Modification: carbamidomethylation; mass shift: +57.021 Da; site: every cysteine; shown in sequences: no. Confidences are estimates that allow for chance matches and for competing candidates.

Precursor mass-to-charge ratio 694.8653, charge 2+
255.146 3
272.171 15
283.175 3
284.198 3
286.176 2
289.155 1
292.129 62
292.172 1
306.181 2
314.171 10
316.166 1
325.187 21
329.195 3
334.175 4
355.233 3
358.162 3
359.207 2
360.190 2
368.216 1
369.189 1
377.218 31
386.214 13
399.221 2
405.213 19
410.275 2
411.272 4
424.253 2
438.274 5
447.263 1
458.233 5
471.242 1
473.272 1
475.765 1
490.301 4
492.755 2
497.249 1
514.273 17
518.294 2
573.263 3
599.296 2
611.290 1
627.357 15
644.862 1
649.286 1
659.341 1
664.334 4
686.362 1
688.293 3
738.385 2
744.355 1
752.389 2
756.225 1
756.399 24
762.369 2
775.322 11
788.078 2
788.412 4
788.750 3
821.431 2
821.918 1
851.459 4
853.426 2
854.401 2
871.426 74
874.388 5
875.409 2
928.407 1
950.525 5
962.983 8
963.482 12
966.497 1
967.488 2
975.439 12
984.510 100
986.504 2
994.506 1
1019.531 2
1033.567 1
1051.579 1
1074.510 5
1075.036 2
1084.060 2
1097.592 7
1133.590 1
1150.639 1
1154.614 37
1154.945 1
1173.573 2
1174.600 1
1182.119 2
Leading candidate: AYGIIDEIQNPR
Estimated probability: 99%
Runners-up: none found
Mods: none; Molecular formula: C61H97N17O20; Bonds covered: 10 of 11; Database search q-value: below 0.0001; Observed mass: 1387.716 Da; Residues whose order the peaks leave open: P11-R12
Annotation: y8 = 984.510 | y7 = 871.426 | b3 = 292.129 | y10 = 1154.614 | a4 = 377.218 | y6 = 756.399 | b4 = 405.213 | y4 = 514.273 | y2 = 272.171 | y5 = 627.357 | y3 = 386.214 | y9 = 1097.592 | a5 = 490.301 | internal YGI = 334.175 | internal GII = 284.198 | y2-NH3 = 255.146 | internal IDE = 358.162 | b7 = 762.369 | y8-NH3 = 967.488 | b5 = 518.294 | y8++ = 492.755 | internal GIID = 399.221 | y6-H2O = 738.385 | y7-NH3 = 854.401 | y4-NH3 = 497.249 | y8-H2O = 966.497 | y3-NH3 = 369.189 | internal IIDE = 471.242 | b7-H2O = 744.355 | y11++ = 659.341
Probable co-eluting peptide: AEIVPVQIPGKKPEDVVTVSDDEGPR, 4+, precursor 694.37. Ions: b3 = 314.171 | y3 = 329.195 | y4 = 458.233 | y5 = 573.263 | y6 = 688.293 | y7 = 775.322 | y8 = 874.388 | y9 = 975.439 | y10 = 1074.510 | y11 = 1173.573

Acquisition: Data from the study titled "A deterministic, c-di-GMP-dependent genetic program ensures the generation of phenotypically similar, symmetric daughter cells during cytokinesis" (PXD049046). Sample: Myxococcus xanthus. The sample: material: cells; treatment: biotin 100 µM and cephalexin 35 µg/ml; time: 4 h; medium: 1% CTT liquid medium; extract: streptavidin enrichment of biotinylated proteins, on-bead tryptic digest. The enzyme used for digestion was trypsin. Precursors were fragmented using HCD; instrument: Orbitrap Exploris 480.